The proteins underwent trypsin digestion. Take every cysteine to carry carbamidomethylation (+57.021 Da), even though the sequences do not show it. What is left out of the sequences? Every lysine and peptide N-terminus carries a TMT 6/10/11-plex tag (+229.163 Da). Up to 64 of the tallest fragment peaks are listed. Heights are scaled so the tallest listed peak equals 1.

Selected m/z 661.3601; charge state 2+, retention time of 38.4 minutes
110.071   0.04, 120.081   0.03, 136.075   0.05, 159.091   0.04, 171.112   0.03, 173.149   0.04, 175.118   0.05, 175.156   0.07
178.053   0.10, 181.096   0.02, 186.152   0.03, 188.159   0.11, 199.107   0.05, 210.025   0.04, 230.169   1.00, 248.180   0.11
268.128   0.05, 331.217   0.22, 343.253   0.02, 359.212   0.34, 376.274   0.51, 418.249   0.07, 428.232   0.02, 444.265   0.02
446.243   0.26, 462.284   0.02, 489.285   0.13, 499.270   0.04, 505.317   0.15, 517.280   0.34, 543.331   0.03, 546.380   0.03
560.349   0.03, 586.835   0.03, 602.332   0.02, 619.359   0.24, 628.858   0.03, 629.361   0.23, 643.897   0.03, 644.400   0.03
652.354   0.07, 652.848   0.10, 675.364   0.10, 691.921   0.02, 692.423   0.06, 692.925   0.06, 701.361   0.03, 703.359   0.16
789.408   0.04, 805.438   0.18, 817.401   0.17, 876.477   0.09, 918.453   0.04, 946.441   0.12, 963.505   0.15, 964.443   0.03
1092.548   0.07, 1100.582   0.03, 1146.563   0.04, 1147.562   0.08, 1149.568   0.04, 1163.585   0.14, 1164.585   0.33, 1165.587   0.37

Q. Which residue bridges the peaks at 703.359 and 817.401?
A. The gap comes to 114.042. The residue that fits is asparagine (N), residue mass 114.043.

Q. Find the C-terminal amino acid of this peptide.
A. It is lysine (K).

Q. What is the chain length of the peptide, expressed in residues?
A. 7 residues long.

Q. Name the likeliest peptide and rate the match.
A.
- ESAWNEK (99%)

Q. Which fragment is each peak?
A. {"y1 +K": 376.27, "y2 +E": 505.32, "y3 +N": 619.36, "y4 +W": 805.44, "y5 +A": 876.48, "y6 +S": 963.51, "b1 +E": 359.21, "b2 +S": 446.24, "b3 +A": 517.28, "b4 +W": 703.36, "b5 +N": 817.40, "b6 +E": 946.44, "y3-17": 602.33, "b2-18": 428.23, "b3-18": 499.27, "a1": 331.22, "a2": 418.25, "a3": 489.29, "a4": 675.36, "a5": 789.41, "a6": 918.45, "prec-18^2": 652.35, "prec-17^2": 652.85, "imm W": 159.09, "whole tag": 230.17}

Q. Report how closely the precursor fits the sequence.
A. A theoretical m/z of 661.3613 puts the error at -1.7 ppm.

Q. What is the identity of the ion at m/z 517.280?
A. m/z 517.280 represents b3, namely the first 3 residues (ESA), charge 1+.

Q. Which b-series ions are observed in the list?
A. b1, b2, b3, b4, b5 and b6.